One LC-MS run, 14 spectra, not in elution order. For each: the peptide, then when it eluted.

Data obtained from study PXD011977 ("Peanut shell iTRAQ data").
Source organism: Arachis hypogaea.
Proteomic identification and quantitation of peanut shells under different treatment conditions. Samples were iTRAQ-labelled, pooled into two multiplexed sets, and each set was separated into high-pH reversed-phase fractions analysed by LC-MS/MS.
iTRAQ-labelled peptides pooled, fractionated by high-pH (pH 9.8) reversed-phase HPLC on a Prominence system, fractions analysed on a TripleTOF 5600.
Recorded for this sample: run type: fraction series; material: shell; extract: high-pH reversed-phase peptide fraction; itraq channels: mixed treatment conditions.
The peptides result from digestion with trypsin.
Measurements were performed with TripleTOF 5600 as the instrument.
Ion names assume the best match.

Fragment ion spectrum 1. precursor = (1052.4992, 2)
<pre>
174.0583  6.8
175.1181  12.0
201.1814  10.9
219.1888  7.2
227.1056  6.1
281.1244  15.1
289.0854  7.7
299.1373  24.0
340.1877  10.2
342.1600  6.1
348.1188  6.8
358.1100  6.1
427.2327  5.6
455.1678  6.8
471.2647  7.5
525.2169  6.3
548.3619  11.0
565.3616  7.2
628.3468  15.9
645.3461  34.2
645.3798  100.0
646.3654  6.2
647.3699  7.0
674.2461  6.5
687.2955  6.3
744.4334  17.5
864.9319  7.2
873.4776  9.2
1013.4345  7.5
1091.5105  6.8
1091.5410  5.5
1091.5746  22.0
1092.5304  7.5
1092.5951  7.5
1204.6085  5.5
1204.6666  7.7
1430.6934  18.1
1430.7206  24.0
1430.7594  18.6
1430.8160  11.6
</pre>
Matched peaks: 175.1181 = y1, 645.3798 = y5, 744.4334 = y6, 873.4776 = y7, 1091.5410 = y9, 1430.7206 = y12, 864.9319 = y15²⁺, 174.0583 = b1, 289.0854 = b2, 674.2461 = b6, 1013.4345 = b9, 628.3468 = y5-NH3, 358.1100 = b3-H2O, 455.1678 = b4-H2O, 348.1188 = a3, 340.1877 = internal PEI, 687.2955 = internal PEISME
Match: (+42.01)-MDSPSNPEISMEVPPYLR
ID confidence: 0.90
Runners-up: nothing close
tR = 45.9 min

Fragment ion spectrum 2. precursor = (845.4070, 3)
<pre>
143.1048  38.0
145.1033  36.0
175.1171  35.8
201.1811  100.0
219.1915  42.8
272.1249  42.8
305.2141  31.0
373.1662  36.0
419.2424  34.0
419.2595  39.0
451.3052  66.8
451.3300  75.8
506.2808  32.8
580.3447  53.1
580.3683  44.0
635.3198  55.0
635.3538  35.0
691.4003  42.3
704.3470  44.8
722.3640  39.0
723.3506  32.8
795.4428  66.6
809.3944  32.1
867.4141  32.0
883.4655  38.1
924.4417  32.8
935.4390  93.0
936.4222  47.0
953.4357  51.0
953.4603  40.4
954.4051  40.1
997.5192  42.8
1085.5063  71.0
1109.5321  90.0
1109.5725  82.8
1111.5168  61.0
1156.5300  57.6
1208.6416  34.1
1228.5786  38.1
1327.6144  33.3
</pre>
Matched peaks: 580.3683 = y2, 795.4428 = y4, 419.2595 = b1, 506.2808 = b2, 635.3198 = b3, 722.3640 = b4, 809.3944 = b5, 953.4357 = b7, 1109.5321 = b9, 691.4003 = y3-NH3, 704.3470 = b4-H2O, 935.4390 = b7-H2O, 936.4222 = b7-NH3, 272.1249 = internal GVD
Match: (+304.21)-NSESSGSVGVDTNNSSQEK(+304.21)
ID confidence: 0.90
Runners-up: nothing close
tR = 5.2 min

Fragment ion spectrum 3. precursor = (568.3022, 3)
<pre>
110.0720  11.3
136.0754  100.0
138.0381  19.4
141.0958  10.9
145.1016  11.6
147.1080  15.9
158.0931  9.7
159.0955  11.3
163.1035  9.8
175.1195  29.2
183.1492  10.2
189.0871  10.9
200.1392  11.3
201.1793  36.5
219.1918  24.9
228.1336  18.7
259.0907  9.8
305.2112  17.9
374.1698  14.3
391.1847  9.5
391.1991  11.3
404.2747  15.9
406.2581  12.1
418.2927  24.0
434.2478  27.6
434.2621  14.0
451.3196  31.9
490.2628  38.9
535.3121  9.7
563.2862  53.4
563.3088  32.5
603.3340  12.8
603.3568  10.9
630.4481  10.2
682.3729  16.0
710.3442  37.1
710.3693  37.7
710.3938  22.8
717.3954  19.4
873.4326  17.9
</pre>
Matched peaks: 175.1195 = y1, 391.1991 = y3, 490.2628 = y4, 603.3568 = y5, 717.3954 = y6, 434.2621 = b1, 563.3088 = b2, 710.3693 = b3, 873.4326 = b4, 158.0931 = y1-NH3, 374.1698 = y3-NH3, 406.2581 = a1, 535.3121 = a2, 682.3729 = a3, 136.0754 = immonium Y
Match: (+304.21)-EEFYLNIVSER
ID confidence: 0.99
Runners-up: nothing close
tR = 35.3 min

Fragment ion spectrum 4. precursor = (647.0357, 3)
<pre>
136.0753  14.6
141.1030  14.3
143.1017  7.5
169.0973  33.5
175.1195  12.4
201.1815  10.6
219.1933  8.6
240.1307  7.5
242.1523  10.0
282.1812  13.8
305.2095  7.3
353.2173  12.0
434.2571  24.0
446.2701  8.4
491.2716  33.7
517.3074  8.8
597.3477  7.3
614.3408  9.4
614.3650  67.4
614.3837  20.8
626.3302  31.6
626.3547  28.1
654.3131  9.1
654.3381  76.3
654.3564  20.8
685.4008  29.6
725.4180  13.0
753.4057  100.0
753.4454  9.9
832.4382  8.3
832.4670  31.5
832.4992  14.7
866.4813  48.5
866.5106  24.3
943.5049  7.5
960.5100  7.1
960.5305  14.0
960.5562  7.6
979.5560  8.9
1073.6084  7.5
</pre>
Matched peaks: 175.1195 = y1, 446.2701 = y4, 517.3074 = y5, 614.3650 = y6, 685.4008 = y7, 832.4670 = y8, 960.5305 = y9, 1073.6084 = y10, 434.2571 = b1, 491.2716 = b2, 654.3381 = b3, 753.4057 = b4, 866.4813 = b5, 943.5049 = y9-NH3, 626.3547 = a3, 141.1030 = internal AP-CO, 169.0973 = internal AP, 282.1812 = internal PAI, 353.2173 = internal APAI, 136.0753 = immonium Y, 305.2095 = whole tag
Match: (+304.21)-EGYVLLQFAPAIASR
ID confidence: 0.99
Runners-up: nothing close
tR = 48.6 min

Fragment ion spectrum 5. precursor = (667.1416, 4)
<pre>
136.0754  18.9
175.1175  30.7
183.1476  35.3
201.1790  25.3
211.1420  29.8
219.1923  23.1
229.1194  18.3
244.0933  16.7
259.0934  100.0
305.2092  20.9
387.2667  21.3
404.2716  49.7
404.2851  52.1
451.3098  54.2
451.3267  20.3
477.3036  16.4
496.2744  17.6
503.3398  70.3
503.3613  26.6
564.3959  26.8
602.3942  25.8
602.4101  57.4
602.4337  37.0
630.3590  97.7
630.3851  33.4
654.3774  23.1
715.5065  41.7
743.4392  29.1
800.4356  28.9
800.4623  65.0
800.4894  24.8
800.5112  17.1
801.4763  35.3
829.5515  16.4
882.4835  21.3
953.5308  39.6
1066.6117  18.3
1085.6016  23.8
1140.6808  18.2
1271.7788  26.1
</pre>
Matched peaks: 175.1175 = y1, 387.2667 = y3, 630.3590 = y6, 743.4392 = y7, 800.4623 = y8, 1085.6016 = y11, 404.2851 = b1, 503.3398 = b2, 602.4101 = b3, 715.5065 = b4, 829.5515 = b5, 1271.7788 = b9, 1140.6808 = b8-H2O, 229.1194 = internal EV, 244.0933 = internal GAD, 496.2744 = internal PLVGE
Match: (+304.21)-VVVLNTNNLPLVGEVGLGADLVR
ID confidence: 0.99
Runners-up: nothing close
Looks chimeric with: (+304.21)-VSYIDAILGTTIK(+304.21)/3 at m/z 668.07, with 654.3774 = b3, 882.4835 = b5, 953.5308 = b6, 1066.6117 = b7
tR = 54.9 min

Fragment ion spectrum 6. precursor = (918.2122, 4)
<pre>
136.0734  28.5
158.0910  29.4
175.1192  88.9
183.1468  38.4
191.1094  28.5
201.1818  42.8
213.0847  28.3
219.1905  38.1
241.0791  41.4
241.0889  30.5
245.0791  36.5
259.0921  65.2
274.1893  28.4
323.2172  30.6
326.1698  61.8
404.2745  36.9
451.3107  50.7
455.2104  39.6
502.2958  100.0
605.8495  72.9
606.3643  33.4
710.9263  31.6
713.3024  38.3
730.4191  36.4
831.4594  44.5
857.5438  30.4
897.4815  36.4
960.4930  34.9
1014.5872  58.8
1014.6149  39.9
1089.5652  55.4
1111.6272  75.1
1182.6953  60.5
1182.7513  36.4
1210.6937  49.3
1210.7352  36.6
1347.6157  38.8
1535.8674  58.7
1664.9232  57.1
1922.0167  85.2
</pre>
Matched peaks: 175.1192 = y1, 274.1893 = y2, 502.2958 = y4, 730.4191 = y6, 831.4594 = y7, 960.4930 = y8, 1347.6157 = y11, 404.2745 = b1, 1014.5872 = b6, 1111.6272 = b7, 1210.6937 = b8, 605.8495 = b8²⁺, 710.9263 = b10²⁺, 1535.8674 = b11, 1664.9232 = b12, 897.4815 = b13²⁺, 158.0910 = y1-NH3, 241.0791 = internal EE-H2O, 259.0921 = internal EE, 326.1698 = internal EPV, 455.2104 = internal EPVE
Match: (+304.21)-VREPVEPVPLDEEEISAEEEEETIDEVVR
ID confidence: 0.99
Runners-up: nothing close
tR = 43.5 min

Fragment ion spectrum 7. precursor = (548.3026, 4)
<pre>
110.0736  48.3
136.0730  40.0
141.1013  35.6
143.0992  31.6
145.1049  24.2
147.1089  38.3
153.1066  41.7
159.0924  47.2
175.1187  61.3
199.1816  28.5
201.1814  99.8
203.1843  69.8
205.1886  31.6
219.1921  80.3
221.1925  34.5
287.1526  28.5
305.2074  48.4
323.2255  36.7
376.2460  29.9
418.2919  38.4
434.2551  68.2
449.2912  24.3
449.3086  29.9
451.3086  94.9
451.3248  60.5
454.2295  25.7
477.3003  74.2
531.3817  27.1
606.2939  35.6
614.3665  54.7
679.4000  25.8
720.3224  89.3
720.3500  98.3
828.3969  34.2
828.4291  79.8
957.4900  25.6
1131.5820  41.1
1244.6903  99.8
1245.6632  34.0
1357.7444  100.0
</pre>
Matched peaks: 175.1187 = y1, 828.4291 = y7, 1131.5820 = y9, 1244.6903 = y10, 1357.7444 = y11, 434.2551 = b1, 606.2939 = b3, 720.3500 = b4
Match: (+304.21)-EDGNILLFRPEENALR
ID confidence: 0.99
Runners-up: nothing close
tR = 30.3 min

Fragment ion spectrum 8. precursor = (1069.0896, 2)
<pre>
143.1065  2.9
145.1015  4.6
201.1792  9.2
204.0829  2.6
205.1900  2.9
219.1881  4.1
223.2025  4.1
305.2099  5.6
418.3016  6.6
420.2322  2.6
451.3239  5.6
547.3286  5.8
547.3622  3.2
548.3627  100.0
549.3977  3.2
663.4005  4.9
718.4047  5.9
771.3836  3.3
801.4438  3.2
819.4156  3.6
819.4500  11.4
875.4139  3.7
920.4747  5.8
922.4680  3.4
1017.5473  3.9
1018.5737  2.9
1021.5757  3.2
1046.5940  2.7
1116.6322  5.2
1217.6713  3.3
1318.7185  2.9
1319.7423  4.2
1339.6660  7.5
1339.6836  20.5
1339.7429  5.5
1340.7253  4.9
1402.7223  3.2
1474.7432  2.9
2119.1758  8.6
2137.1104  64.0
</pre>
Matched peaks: 451.3239 = y1, 548.3627 = y2, 663.4005 = y3, 1021.5757 = y6, 1318.7185 = y9, 418.3016 = b1, 547.3286 = b2, 718.4047 = b4, 819.4500 = b5, 1017.5473 = b7, 1116.6322 = b8, 1217.6713 = b9, 801.4438 = b5-H2O
Match: (+304.21)-LEGNTPTVTWADPK(+304.21)
ID confidence: 0.99
Runners-up: nothing close
tR = 24.2 min

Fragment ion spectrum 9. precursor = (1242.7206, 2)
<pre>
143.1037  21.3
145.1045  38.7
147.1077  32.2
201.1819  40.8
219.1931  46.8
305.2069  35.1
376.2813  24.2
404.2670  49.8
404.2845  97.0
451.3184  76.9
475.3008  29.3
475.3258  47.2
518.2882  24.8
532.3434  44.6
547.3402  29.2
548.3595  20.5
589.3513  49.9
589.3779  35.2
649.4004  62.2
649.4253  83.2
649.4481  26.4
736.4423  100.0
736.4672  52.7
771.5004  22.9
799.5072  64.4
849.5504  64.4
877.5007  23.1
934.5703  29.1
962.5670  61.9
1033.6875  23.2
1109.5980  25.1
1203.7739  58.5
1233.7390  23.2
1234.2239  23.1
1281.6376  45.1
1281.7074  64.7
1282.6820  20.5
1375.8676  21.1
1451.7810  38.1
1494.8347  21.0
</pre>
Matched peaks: 451.3184 = y1, 649.4253 = y3, 736.4423 = y4, 849.5504 = y5, 1203.7739 = y9, 404.2845 = b1, 475.3258 = b2, 532.3434 = b3, 589.3513 = b4, 799.5072 = b6, 962.5670 = b7, 1281.7074 = b10, 1451.7810 = b12, 376.2813 = a1, 934.5703 = a7, 1233.7390 = precursor-H2O²⁺, 1234.2239 = precursor-NH3²⁺
Match: (+304.21)-VAGGPLYFGDGLALLSPTK(+304.21)
ID confidence: 0.99
Runners-up: nothing close
tR = 51.7 min

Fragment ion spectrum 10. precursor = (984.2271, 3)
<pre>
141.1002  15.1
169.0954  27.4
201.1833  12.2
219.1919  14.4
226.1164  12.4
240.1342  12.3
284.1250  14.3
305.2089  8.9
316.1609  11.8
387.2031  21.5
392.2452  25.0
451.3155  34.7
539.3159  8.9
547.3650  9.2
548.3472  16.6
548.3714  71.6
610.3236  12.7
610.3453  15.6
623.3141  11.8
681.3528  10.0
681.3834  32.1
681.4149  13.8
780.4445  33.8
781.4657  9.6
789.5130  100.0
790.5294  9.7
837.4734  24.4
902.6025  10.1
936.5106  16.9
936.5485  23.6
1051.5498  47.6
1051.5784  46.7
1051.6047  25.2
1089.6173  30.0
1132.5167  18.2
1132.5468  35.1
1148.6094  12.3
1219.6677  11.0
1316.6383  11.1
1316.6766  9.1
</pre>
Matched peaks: 451.3155 = y1, 789.5130 = y5, 902.6025 = y6, 392.2452 = b1, 539.3159 = b2, 610.3453 = b3, 681.3834 = b4, 780.4445 = b5, 837.4734 = b6, 936.5485 = b7, 1051.5784 = b8, 1148.6094 = b9, 1219.6677 = b10, 169.0954 = internal PA, 226.1164 = internal GPA, 240.1342 = internal PAA, 284.1250 = internal DPA, 387.2031 = internal VMGV
Match: (+304.21)-SFAAVGVDPAVMGVGPAFAIPAAVK(+304.21)
ID confidence: 0.99
Runners-up: nothing close
tR = 50.9 min

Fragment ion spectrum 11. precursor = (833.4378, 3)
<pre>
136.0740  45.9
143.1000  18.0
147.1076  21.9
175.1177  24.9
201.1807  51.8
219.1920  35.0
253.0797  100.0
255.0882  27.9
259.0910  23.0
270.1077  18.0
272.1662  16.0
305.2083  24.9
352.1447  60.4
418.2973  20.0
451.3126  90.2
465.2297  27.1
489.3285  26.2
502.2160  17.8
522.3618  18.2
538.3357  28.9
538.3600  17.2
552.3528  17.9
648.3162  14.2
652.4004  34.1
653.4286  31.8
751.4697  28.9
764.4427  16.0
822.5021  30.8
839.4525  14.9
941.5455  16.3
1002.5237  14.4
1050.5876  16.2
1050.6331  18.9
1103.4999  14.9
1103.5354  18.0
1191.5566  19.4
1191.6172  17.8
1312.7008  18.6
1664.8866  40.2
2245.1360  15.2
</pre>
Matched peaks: 451.3126 = y1, 418.2973 = b1, 489.3285 = b2, 652.4004 = b3, 751.4697 = b4, 822.5021 = b5, 1050.6331 = b7, 1312.7008 = b9, 764.4427 = y4-H2O, 136.0740 = immonium Y
Match: (+304.21)-LAYVALDFDQEM(+15.99)ETTK(+304.21)
ID confidence: 0.99
Runners-up: nothing close
tR = 43.7 min

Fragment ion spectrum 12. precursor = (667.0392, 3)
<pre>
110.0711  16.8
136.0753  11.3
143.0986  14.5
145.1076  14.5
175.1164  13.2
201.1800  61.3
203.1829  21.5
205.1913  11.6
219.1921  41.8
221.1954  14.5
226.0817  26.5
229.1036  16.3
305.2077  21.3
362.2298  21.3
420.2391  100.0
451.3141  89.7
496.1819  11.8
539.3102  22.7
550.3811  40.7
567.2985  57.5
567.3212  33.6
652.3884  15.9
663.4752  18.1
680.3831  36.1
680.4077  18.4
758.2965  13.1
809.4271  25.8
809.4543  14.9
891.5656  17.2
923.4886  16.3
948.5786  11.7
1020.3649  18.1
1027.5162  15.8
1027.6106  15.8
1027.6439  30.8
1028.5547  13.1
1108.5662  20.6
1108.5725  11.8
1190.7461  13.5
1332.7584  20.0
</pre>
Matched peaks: 451.3141 = y1, 550.3811 = y2, 663.4752 = y3, 891.5656 = y5, 948.5786 = y6, 420.2391 = b1, 567.2985 = b2, 680.3831 = b3, 809.4271 = b4, 923.4886 = b5, 1108.5662 = b7, 539.3102 = a2, 652.3884 = a3, 305.2077 = whole tag
Match: (+304.21)-DFIENQGPMLVK(+304.21)
ID confidence: 0.99
Runners-up: nothing close
tR = 26.1 min

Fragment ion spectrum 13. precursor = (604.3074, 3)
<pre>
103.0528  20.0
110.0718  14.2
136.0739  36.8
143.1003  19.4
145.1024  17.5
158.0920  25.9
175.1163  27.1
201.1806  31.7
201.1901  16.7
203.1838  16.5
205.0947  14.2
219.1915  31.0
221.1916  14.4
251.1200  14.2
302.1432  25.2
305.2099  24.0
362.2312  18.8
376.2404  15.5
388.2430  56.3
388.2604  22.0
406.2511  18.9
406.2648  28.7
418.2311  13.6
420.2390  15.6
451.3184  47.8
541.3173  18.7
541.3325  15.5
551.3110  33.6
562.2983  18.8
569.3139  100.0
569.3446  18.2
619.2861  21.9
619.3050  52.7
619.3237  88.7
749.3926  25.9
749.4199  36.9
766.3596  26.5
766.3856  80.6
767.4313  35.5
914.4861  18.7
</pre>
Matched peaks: 175.1163 = y1, 562.2983 = y6, 619.3237 = y7, 766.3856 = y8, 406.2648 = b1, 569.3139 = b2, 767.4313 = b4, 914.4861 = b5, 158.0920 = y1-NH3, 302.1432 = y3-NH3, 551.3110 = b2-H2O, 749.4199 = b4-H2O, 541.3325 = a2, 136.0739 = immonium Y
Match: (+304.21)-TYPTFMFGGSVGSR
ID confidence: 0.99
Runners-up: nothing close
tR = 32.2 min

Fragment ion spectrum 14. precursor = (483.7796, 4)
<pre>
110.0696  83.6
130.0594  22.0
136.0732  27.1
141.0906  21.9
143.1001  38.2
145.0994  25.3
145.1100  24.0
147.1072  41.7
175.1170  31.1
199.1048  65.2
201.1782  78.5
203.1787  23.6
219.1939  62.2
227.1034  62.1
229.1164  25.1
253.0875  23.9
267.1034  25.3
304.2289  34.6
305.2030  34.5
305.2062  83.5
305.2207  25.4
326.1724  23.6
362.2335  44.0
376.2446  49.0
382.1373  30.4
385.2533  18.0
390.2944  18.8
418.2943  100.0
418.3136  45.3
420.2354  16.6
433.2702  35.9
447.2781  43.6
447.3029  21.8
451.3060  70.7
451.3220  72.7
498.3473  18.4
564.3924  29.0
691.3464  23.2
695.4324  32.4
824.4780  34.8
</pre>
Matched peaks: 451.3220 = y1, 564.3924 = y2, 695.4324 = y3, 824.4780 = y4, 418.2943 = b1, 390.2944 = a1, 110.0696 = immonium H
Match: (+304.21)-LPEVLDHEMLK(+304.21)
ID confidence: 0.99
Runners-up: nothing close
tR = 31.3 min